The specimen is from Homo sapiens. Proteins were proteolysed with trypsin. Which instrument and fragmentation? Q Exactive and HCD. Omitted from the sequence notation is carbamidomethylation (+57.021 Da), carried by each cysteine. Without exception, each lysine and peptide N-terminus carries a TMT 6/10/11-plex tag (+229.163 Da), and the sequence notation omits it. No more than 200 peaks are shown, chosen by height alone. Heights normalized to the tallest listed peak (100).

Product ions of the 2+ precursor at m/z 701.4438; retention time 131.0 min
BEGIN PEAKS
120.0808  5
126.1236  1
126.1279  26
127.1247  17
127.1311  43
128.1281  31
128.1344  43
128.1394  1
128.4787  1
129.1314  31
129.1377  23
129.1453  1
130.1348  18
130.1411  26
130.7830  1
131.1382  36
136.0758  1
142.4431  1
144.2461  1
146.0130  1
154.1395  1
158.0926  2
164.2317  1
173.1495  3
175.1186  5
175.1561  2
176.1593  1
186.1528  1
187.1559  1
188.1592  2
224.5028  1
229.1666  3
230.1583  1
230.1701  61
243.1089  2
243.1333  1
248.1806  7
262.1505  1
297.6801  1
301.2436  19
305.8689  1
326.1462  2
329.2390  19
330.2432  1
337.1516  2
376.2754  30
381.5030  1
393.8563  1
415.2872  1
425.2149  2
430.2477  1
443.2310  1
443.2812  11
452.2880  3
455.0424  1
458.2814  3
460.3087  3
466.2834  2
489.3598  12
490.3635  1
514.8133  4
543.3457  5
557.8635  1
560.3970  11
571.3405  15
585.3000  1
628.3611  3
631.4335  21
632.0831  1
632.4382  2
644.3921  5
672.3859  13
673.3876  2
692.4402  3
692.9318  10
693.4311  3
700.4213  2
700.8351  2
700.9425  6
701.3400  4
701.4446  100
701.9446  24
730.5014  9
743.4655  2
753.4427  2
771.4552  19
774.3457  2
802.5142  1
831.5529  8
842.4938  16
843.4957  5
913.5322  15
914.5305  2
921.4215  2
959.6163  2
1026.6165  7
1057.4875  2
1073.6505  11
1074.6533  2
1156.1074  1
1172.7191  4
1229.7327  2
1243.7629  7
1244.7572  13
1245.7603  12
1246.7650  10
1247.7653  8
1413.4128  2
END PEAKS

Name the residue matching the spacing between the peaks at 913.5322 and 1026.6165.
The gap amounts to 113.0843; the matching residue is leucine or isoleucine (L/I) at residue mass 113.0841.

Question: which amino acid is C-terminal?
K = lysine.

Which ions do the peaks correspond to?
376.2754  y1 +K
489.3598  y2 +L
560.3970  y3 +A
631.4335  y4 +A
730.5014  y5 +V
831.5529  y6 +T
959.6163  y7 +Q
1073.6505  y8 +N
329.2390  b1 +V
443.2812  b2 +N
571.3405  b3 +Q
672.3859  b4 +T
771.4552  b5 +V
842.4938  b6 +A
913.5322  b7 +A
1026.6165  b8 +L
753.4427  b5-H2O
301.2436  a1
415.2872  a2
543.3457  a3
644.3921  a4
743.4655  a5
692.4402  precursor-H2O²⁺
692.9318  precursor-NH3²⁺
701.4446  precursor²⁺
243.1089  internal-NQ
230.1701  whole tag
126.1236  reporter ion
126.1279  reporter ion
127.1247  reporter ion
127.1311  reporter ion
128.1281  reporter ion
128.1344  reporter ion
128.1394  reporter ion
129.1314  reporter ion
129.1377  reporter ion
129.1453  reporter ion
130.1348  reporter ion
130.1411  reporter ion
131.1382  reporter ion
330.2432  b1+i
490.3635  y2+i
632.4382  y4+i
673.3876  b4+i
693.4311  precursor-NH3²⁺+i
701.9446  precursor²⁺+i
843.4957  b6+i
914.5305  b7+i
1074.6533  y8+i

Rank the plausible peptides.
VNQTVAALK 99%

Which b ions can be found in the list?
b1, b2, b3, b4, b5, b6, b7 and b8.

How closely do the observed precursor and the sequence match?
Calculation gives m/z 701.4451, hence an error of -1.9 ppm.

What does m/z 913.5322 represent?
The identity of the m/z 913.5322 peak is b7: the first 7 residues (VNQTVAA), charge 1+.